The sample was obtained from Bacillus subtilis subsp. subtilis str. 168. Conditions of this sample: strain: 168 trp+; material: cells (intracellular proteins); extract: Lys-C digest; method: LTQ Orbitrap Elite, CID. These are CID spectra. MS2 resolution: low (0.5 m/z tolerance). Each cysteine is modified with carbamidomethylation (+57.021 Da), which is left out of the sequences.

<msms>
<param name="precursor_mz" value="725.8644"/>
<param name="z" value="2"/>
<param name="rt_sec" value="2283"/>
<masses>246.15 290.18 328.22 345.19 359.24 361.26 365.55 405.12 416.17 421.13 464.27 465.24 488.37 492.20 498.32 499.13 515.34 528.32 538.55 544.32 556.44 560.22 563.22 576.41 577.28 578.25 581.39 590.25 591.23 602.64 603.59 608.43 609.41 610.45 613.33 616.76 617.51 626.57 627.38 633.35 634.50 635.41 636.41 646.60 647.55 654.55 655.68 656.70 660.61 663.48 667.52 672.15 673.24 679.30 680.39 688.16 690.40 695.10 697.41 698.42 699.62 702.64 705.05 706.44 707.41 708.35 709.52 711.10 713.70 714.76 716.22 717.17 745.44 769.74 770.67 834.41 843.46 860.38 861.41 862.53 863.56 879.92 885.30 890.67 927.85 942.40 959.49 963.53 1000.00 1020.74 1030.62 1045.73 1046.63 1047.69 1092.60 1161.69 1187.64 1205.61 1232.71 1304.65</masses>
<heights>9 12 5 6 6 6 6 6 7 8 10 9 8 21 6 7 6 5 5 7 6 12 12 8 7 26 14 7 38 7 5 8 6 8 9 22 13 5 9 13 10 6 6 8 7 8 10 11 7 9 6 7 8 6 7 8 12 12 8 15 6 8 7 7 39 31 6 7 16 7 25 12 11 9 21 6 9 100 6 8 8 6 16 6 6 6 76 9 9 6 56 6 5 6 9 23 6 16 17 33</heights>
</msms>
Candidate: AFAMAVDQEEIVK, probability 99%
Molecular formula: C64H103N15O21S | Precursor mass error: -2.1 ppm | Intensity explained: 45% | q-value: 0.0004 | Protein: Dipeptide-binding protein DppE (dppE, P26906) | Protein's organism: Bacillus subtilis | Precursor neutral mass: 1449.714 Da
Peak assignments: 246.15 = y2; 290.18 = b3; 359.24 = y3; 421.13 = b4; 464.27 = a5; 488.37 = y4; 492.20 = b5; 581.39 = y10^2; 591.23 = b6; 616.76 = y11^2; 617.51 = y5; 690.40 = y12^2; 706.44 = b7; 745.44 = y6; 834.41 = b8; 843.46 = y7-17; 860.38 = y7; 861.41 = y7 M+1; 959.49 = y8; 963.53 = b9; 1030.62 = y9; 1092.60 = b10; 1161.69 = y10; 1187.64 = b11-18; 1205.61 = b11; 1232.71 = y11; 1304.65 = b12